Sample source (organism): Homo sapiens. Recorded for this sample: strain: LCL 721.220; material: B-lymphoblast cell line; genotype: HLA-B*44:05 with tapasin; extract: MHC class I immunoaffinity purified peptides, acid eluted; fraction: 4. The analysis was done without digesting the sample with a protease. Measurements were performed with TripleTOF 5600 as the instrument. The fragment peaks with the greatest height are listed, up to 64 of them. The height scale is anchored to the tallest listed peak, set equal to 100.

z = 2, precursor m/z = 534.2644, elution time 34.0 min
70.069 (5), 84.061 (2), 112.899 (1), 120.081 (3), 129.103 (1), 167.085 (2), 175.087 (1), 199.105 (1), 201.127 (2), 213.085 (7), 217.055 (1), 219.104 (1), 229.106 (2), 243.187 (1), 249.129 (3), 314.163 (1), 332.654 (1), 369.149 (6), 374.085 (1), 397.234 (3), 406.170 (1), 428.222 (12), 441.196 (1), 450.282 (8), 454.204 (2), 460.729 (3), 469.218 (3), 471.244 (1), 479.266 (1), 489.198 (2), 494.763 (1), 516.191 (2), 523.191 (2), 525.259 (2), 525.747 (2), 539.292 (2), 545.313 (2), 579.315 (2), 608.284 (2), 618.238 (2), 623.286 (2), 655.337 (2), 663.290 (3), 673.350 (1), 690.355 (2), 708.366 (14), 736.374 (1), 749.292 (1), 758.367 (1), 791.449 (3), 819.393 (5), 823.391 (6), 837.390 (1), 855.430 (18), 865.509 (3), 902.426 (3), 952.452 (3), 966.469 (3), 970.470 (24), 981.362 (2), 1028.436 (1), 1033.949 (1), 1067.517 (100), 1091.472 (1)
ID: PDFEEKRF, confident, 99%
Molecular formula: C49H70N12O15 | Share of listed intensity explained: 67% | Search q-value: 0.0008 | Observed mass: 1066.514 Da | Order not fixed by the main ion series: K6-R7
Ions assigned:
120.08	imm F
213.09	b2
428.22	y6 2+
450.28	y3
489.20	b4
525.26	precursor-H2O 2+
525.75	precursor-NH3 2+
579.32	y4
618.24	b5
690.36	y5-H2O
708.37	y5
855.43	y6
902.43	b7
952.45	y7-H2O
970.47	y7
1067.52	precursor